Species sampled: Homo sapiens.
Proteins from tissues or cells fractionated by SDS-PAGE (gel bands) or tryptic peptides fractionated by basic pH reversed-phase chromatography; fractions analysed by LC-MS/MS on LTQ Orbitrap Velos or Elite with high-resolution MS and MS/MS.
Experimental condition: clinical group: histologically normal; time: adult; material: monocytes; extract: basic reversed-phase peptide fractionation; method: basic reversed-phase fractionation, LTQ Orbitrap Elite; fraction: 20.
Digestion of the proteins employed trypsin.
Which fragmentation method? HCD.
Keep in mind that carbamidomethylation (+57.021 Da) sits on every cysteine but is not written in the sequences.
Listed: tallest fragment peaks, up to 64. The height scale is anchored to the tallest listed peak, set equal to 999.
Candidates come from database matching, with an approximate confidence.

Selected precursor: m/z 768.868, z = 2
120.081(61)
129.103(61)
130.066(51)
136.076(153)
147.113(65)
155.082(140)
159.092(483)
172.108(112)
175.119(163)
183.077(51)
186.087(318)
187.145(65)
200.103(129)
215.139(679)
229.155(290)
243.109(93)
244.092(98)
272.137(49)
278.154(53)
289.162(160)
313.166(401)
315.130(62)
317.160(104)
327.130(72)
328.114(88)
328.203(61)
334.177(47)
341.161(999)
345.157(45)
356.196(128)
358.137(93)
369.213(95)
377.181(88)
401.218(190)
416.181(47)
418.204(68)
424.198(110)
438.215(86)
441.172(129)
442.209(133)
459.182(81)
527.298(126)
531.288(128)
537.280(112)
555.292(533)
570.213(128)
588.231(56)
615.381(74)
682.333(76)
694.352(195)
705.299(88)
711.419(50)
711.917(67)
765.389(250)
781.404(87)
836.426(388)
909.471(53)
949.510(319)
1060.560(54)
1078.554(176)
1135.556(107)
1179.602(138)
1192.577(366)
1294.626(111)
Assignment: [Carbamyl]-AQDTELAAYLENR
Posterior probability: 99%
Elemental formula: C64H101N19O25 | Intensity explained: 29% | Bonds covered: 11 of 12 | Stretches of unproven order: A1-Q2
Fragment annotation:
m/z 136.08: imm Y
m/z 175.12: y1+
m/z 243.11: b2+
m/z 272.14: y2-NH3+
m/z 289.16: y2+
m/z 358.14: b3+
m/z 418.20: y3+
m/z 441.17: b4-H2O+
m/z 459.18: b4+
m/z 531.29: y4+
m/z 570.21: b5-H2O+
m/z 588.23: b5+
m/z 694.35: y5+
m/z 765.39: y6+
m/z 836.43: y7+
m/z 949.51: y8+
m/z 1078.55: y9+
m/z 1179.60: y10+
m/z 1294.63: y11+